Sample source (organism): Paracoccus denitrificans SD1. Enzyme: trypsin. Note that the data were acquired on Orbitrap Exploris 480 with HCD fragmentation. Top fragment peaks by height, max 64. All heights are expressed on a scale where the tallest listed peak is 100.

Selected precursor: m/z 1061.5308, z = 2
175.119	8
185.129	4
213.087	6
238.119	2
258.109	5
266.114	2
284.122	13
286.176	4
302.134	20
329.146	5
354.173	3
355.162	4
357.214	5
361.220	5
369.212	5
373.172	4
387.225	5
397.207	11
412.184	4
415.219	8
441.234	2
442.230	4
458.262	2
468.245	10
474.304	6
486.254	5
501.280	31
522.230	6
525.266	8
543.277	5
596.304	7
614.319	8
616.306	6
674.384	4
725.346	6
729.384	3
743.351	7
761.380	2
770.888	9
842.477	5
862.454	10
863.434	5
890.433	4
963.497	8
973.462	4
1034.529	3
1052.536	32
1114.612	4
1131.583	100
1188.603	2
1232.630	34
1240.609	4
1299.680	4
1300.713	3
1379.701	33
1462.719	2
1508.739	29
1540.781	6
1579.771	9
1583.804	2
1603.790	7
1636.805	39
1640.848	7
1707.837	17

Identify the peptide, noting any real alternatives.
ETALAGAEFTPATGMAELSVR, 0.99

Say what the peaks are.
mz,ion
175.119,y1
185.129,internal AL
213.087,b2-H2O
258.109,internal GAE
284.122,b3-H2O
286.176,internal TAL
302.134,b3
329.146,internal AGAE
357.214,internal TALA
361.220,y3
387.225,a4
397.207,b4-H2O
415.219,b4
458.262,a5
468.245,b5-H2O
474.304,y4
486.254,b5
525.266,b6-H2O
543.277,b6
596.304,b7-H2O
614.319,b7
674.384,y6
725.346,b8-H2O
743.351,b8
890.433,b9
963.497,y9
973.462,b10-H2O
1034.529,y10
1131.583,y11
1232.630,y12
1379.701,y13
1508.739,y14
1579.771,y15
1636.805,y16
1707.837,y17

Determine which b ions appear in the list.
b3, b4, b5, b6, b7, b8 and b9.

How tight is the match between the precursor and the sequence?
Theory gives m/z 1061.5279; the error is then +2.7 ppm.

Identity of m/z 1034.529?
Ion y10 is the peak at m/z 1034.529: the last 10 residues (ATGMAELSVR), charge 1+.

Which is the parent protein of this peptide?
Import inner membrane translocase, subunit Tim44 (Pden_2786, A1B5S6), residues 148 to 168.